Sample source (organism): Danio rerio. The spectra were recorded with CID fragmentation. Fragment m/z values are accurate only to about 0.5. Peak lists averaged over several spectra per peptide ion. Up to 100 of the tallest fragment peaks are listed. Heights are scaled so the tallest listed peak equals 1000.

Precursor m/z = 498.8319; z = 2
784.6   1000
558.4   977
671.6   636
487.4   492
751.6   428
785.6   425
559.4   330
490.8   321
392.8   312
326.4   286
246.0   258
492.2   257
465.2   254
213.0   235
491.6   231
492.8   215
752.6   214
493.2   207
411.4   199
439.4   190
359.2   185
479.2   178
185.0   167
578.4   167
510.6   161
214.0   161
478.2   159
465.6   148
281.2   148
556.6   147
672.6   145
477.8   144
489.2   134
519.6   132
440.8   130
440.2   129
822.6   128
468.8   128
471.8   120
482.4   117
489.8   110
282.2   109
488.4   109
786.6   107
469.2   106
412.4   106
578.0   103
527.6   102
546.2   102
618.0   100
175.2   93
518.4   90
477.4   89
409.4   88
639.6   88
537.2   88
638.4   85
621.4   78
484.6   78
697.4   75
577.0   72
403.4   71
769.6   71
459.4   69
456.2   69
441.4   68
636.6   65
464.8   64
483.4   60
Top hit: VLLLAQLAR (prob. 0.99)
Mods: none
Molecular formula: C46H85N13O11
Monoisotopic mass: 995.6492 Da
Bond coverage: 7 of 8
Labelled peaks:
784.6: y7
558.4: y5
671.6: y6
487.4: y4
751.6: b7
785.6: y7 iso1
559.4: y5 iso1
490.8: precursor-NH3²⁺
392.8: y7²⁺
326.4: b3
752.6: b7 iso1
439.4: b4
359.2: y3
510.6: b5
672.6: y6 iso1
822.6: b8
489.8: precursor-H2O²⁺
488.4: y4 iso1
175.2: y1
638.4: b6
621.4: b6-NH3